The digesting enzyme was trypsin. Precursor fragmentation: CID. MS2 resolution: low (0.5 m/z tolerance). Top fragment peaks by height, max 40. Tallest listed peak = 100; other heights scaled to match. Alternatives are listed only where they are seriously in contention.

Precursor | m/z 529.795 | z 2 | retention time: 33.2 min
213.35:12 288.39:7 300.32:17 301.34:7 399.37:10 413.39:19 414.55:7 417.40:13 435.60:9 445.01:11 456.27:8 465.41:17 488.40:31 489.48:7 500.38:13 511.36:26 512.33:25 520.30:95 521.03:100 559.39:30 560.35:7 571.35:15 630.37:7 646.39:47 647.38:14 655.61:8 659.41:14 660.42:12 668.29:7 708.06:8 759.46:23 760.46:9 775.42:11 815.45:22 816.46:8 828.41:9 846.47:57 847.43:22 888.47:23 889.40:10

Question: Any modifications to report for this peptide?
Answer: Negative.

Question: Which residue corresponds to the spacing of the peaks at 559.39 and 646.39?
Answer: The separation is 87.00, consistent with serine (S) at residue mass 87.03.

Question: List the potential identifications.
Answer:
* VAELSAAELR, probability 99%

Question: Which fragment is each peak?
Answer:
- 288.39: y2
- 300.32: b3
- 399.37: y3-18
- 413.39: b4
- 414.55: b4 isotope
- 417.40: y3
- 445.01: y8^2+
- 488.40: y4
- 489.48: y4 isotope
- 500.38: b5
- 521.03: precursor-18^2+
- 559.39: y5
- 560.35: y5 isotope
- 571.35: b6
- 646.39: y6
- 647.38: y6 isotope
- 759.46: y7
- 760.46: y7 isotope
- 888.47: y8
- 889.40: y8 isotope

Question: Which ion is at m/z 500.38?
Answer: m/z 500.38 is labelled b5, which refers to the first 5 residues (VAELS), charge 1+.

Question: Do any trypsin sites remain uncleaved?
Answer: None were missed.